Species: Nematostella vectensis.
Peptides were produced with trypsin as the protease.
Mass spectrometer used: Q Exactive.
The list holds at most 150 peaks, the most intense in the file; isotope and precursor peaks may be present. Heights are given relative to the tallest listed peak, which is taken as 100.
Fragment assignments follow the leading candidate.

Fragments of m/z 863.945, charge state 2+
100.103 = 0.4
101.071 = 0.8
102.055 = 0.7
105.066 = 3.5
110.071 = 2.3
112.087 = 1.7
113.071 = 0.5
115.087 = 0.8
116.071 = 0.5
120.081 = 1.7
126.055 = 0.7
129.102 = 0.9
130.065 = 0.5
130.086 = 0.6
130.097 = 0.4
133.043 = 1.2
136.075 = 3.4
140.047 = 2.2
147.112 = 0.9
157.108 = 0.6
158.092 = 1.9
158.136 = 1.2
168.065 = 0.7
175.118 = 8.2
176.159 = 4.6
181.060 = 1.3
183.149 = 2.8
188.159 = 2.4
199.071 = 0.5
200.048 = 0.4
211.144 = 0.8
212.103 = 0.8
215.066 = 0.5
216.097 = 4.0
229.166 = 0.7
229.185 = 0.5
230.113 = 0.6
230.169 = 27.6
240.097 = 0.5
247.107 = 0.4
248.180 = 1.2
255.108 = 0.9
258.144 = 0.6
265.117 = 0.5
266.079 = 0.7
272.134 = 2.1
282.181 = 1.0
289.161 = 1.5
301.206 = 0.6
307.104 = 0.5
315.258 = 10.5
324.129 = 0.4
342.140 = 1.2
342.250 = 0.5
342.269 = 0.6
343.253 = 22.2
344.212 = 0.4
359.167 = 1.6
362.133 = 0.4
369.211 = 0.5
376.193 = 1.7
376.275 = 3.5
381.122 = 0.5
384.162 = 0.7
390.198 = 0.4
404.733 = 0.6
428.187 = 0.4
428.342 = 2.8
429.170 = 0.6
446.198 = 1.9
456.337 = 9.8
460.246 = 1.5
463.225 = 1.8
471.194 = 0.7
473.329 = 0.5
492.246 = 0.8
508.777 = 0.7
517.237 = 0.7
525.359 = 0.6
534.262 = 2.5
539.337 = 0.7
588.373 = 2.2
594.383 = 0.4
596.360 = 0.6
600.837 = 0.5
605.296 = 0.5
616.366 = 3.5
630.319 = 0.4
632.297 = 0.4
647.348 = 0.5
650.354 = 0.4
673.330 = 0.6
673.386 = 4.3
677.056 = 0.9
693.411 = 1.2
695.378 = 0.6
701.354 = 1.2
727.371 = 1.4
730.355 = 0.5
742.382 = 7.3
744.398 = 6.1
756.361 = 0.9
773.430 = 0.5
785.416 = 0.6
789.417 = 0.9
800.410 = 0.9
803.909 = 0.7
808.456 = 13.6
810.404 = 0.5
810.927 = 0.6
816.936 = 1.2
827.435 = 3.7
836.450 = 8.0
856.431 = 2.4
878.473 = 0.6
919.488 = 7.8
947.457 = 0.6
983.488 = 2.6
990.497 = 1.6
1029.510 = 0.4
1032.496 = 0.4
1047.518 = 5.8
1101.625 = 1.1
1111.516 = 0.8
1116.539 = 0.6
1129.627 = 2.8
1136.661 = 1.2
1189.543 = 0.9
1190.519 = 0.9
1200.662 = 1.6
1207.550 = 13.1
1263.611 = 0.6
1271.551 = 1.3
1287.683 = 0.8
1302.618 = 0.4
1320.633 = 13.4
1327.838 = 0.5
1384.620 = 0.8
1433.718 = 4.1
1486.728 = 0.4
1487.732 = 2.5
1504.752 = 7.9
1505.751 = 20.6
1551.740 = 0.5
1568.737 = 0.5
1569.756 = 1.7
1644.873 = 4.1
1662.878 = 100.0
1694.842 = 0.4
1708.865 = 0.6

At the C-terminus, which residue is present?
Arginine, symbol R.

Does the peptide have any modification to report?
Affirmative: a TMT 6/10/11-plex tag on the N-terminus, carbamidomethylation on C3 and oxidation on M6.

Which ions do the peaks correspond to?
Imm-R-NH3 = 112.09 | Imm-C(cam) = 133.04 | Imm-Y = 136.08 | y1-H2O = 157.11 | y1-NH3 = 158.09 | y1 = 175.12 | cleaved tag = 230.17 | y2-NH3 = 272.13 | internal-PIA = 282.18 | y2 = 289.16 | a1 = 315.26 | b1 = 343.25 | y3-NH3 = 359.17 | internal-PIAS = 369.21 | y3 = 376.19 | internal-C[Carbamidomethyl]GY = 381.12 | a2 = 428.34 | y4-NH3 = 446.20 | b2 = 456.34 | y4 = 463.23 | y5-NH3 = 517.24 | y5 = 534.26 | a3 = 588.37 | b3 = 616.37 | y6-NH3 = 630.32 | y6 = 647.35 | b4 = 673.39 | y7-NH3 = 727.37 | y7 = 744.40 | a5 = 808.46 | y8-CH4SO = 827.44 | b5 = 836.45 | b6-CH4SO = 919.49 | b6 = 983.49 | y9-CH4SO = 990.50 | y10-CH4SO = 1047.52 | y10 = 1111.52 | b8-CH4SO = 1129.63 | b9-CH4SO = 1200.66 | y11-CH4SO = 1207.55 | y11 = 1271.55 | y12-CH4SO = 1320.63 | y12 = 1384.62

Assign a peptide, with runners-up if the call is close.
1. [TMT6plex]-LIC[Carbamidomethyl]GYM[Oxidation]PIASSNR [99%]